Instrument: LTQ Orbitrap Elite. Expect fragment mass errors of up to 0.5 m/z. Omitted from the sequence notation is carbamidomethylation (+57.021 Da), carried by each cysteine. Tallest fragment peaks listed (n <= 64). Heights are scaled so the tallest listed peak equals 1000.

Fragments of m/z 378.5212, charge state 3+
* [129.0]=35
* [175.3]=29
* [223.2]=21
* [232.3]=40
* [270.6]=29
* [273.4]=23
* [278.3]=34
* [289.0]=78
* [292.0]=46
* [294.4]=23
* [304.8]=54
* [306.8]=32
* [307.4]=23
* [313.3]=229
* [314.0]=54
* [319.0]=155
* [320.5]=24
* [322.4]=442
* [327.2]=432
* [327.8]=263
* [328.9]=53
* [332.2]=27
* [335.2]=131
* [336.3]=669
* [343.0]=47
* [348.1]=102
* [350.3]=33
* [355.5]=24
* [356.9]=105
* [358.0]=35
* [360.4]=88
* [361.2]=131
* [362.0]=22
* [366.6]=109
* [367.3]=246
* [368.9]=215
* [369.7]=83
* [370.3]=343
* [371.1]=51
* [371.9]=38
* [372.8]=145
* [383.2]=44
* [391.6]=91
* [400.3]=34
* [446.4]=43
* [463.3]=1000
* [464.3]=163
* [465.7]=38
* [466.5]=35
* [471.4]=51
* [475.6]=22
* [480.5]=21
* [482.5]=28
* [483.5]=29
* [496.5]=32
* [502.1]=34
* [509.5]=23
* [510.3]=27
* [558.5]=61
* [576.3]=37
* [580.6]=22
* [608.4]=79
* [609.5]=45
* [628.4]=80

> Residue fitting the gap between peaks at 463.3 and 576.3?
The interval measures 113.0 and matches leucine or isoleucine (L/I), residue mass 113.1.

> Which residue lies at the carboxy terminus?
Arginine (R)

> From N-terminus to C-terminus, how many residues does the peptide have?
Number of residues: 9.

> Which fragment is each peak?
[(175.3, "y1 +R"), (335.2, "y2 +C"), (463.3, "y3 +Q"), (576.3, "y4 +L"), (336.3, "b6^2"), (327.2, "b6-H2O^2"), (372.8, "parent-H2O^3"), (464.3, "y3 13C")]

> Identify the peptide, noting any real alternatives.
{"GREQSLQCR": "98%"}

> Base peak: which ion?
It is y3 at m/z 463.3: the last 3 residues (QCR), charge 1+.

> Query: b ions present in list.
b6.

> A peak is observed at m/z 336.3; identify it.
The signal at m/z 336.3 corresponds to b6^2, namely the first 6 residues (GREQSL), charge 2+.